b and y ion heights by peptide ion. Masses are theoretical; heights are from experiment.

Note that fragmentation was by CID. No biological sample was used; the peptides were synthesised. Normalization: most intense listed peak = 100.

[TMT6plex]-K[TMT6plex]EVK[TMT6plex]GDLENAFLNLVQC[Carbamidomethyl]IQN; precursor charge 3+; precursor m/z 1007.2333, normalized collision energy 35
534.23 2 y(4)
587.43 3 b(1)
662.29 3 y(5)
672.93 27 b(6)^2+
716.47 31 b(2)
729.47 2 b(7)^2+
761.36 3 y(6)
793.99 9 b(8)^2+
815.54 1 b(3)
851.01 10 b(9)^2+
874.45 5 y(7)
886.53 14 b(10)^2+
960.06 21 b(11)^2+
988.49 2 y(8)
1016.61 17 b(12)^2+
1073.63 40 b(13)^2+
1101.57 1 y(9)
1130.17 61 b(14)^2+
1172.80 2 b(4)
1179.70 100 b(15)^2+
1229.82 3 b(5)
1243.73 51 b(16)^2+
1248.64 1 y(10)
1323.75 8 b(17)^2+
1344.85 3 b(6)
1380.29 20 b(18)^2+
1433.72 1 y(12)

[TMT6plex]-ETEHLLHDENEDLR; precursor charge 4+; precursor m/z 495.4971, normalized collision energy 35
175.12 6 y(1)
288.20 44 y(2)
323.66 3 y(5)^2+
359.21 7 b(1)
363.68 55 b(4)^2+
388.18 2 y(6)^2+
402.21 64 b(8)^3+
403.23 28 y(3)
418.54 5 y(10)^3+
420.23 19 b(5)^2+
445.70 100 y(7)^2+
460.26 8 b(2)
464.23 24 y(11)^3+
476.77 15 b(6)^2+
483.24 26 b(10)^3+
514.23 17 y(8)^2+
526.25 22 b(11)^3+
532.27 26 y(4)
540.93 7 y(13)^3+
545.30 22 b(7)^2+
564.60 76 b(12)^3+
570.77 17 y(9)^2+
589.30 25 b(3)
602.81 20 b(8)^2+
627.31 16 y(10)^2+
646.32 38 y(5)
667.33 15 b(9)^2+
695.84 9 y(11)^2+
724.35 11 b(10)^2+
726.36 5 b(4)
775.36 6 y(6)
788.88 1 b(11)^2+
839.45 2 b(5)
846.39 2 b(12)^2+
890.39 3 y(7)
952.53 6 b(6)

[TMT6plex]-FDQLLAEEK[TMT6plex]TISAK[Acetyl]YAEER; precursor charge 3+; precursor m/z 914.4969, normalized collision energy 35
304.16 20 y(2)
334.16 1 y(5)^2+
377.24 12 b(1)
433.20 4 y(3)
492.27 83 b(2)
504.24 9 y(4)
605.31 2 y(10)^2+
620.32 28 b(3)
667.30 16 y(5)
733.41 37 b(4)
766.94 45 b(9)^2+
783.94 39 y(11)^2+
817.46 52 b(10)^2+
837.41 17 y(6)
846.49 39 b(5)
848.46 61 y(12)^2+
874.01 39 b(11)^2+
908.45 6 y(7)
917.53 22 b(6)
948.50 37 y(14)^2+
953.04 12 b(13)^2+
995.48 56 y(8)
1005.04 43 y(15)^2+
1038.09 61 b(14)^2+
1046.57 36 b(7)
1061.58 22 y(16)^2+
1108.56 25 y(9)
1119.62 39 b(15)^2+
1125.61 100 y(17)^2+
1155.14 32 b(16)^2+
1175.61 25 b(8)
1183.13 42 y(18)^2+
1209.61 27 y(10)
1219.66 77 b(17)^2+
1284.19 33 b(18)^2+
1532.87 2 b(9)
1566.87 4 y(11)
1695.91 2 y(12)
1747.00 3 b(11)
1824.95 2 y(13)
1895.99 3 y(14)
1905.07 1 b(13)

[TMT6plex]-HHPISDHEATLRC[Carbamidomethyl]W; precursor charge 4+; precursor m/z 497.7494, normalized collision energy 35
201.12 1 b(3)^3+
205.10 4 y(1)
238.81 2 b(4)^3+
252.65 4 b(2)^2+
301.17 1 b(3)^2+
317.66 2 y(4)^2+
357.72 2 b(4)^2+
365.13 6 y(2)
367.23 5 b(1)
368.18 9 y(5)^2+
394.87 69 b(8)^3+
396.51 3 y(9)^3+
401.23 2 b(5)^2+
403.70 6 y(6)^2+
418.55 100 b(9)^3+
425.52 2 y(10)^3+
452.23 17 b(10)^3+
458.75 17 b(6)^2+
468.22 46 y(7)^2+
489.92 15 b(11)^3+
504.29 4 b(2)
521.23 27 y(3)
527.28 76 b(7)^2+
536.75 20 y(8)^2+
541.26 8 y(13)^3+
541.96 19 b(12)^3+
591.80 25 b(8)^2+
594.27 8 y(9)^2+
595.30 28 b(13)^3+
601.34 8 b(3)
627.31 16 b(9)^2+
634.31 55 y(4)
637.78 2 y(10)^2+
677.84 4 b(10)^2+
714.42 1 b(4)
735.36 60 y(5)
742.85 1 y(12)^2+
806.40 29 y(6)
916.48 2 b(6)
935.44 4 y(7)
1072.50 1 y(8)

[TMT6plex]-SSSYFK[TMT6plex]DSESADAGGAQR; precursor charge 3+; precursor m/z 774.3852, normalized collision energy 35
317.20 2 b(1)
404.23 1 b(2)
431.24 1 y(4)
488.26 2 y(5)
491.27 2 b(3)
559.29 51 y(6)
579.83 7 b(6)^2+
637.35 67 b(7)^2+
654.33 3 b(4)
674.32 3 y(7)
680.86 4 b(8)^2+
745.36 17 y(8)
760.88 2 y(13)^2+
788.90 4 b(10)^2+
801.40 2 b(5)
824.42 2 b(11)^2+
832.39 8 y(9)
834.41 5 y(14)^2+
881.93 100 b(12)^2+
915.94 2 y(15)^2+
917.45 7 b(13)^2+
945.96 4 b(14)^2+
959.46 3 y(16)^2+
961.43 2 y(10)
974.47 6 b(15)^2+
1002.98 7 y(17)^2+
1009.99 3 b(16)^2+
1048.47 23 y(11)
1074.02 10 b(17)^2+
1163.49 3 y(12)